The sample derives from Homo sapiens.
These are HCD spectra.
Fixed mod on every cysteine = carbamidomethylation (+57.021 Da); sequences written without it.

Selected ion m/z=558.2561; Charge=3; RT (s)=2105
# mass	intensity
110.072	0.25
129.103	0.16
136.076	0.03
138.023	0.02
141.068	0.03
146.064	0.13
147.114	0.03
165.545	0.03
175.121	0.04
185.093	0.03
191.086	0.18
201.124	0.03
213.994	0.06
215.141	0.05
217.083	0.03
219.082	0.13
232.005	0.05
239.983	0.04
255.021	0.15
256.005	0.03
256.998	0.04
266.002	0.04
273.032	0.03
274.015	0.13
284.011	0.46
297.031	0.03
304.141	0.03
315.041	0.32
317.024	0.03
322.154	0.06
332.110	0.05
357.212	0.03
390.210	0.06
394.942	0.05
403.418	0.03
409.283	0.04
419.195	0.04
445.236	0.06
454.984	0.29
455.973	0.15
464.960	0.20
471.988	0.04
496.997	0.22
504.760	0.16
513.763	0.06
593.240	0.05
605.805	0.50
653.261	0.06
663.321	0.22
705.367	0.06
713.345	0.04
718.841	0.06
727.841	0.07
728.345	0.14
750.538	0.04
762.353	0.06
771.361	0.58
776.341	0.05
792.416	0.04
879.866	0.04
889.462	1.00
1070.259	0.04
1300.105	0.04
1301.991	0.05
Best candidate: MSEDPSHPSMALNTR
Estimated confidence: firm, 99%
Other candidates: none found
PTMs: none; Elemental formula: C67H109N21O25S2; Calculated mass: 1671.7345 Da; Backbone bonds with an ion: 10 of 14; Source protein: Chromodomain-helicase-DNA-binding protein 4 (CHD4, Q14839)
Peak assignments: 110.072 is immonium H, 175.121 is y1, 185.093 is PS internal, 191.086 is a2, 217.083 is SE internal, 219.082 is b2, 304.141 is PSH-H2O internal, 322.154 is PSH internal, 332.110 is SED internal, 390.210 is y3, 445.236 is y8^2+, 504.760 is y9-H2O^2+, 513.763 is y9^2+, 605.805 is y11^2+, 663.321 is y12^2+, 705.367 is y6, 718.841 is y13-H2O^2+, 727.841 is y13^2+, 762.353 is y14-H2O^2+, 771.361 is y14^2+, 792.416 is y7, 889.462 is y8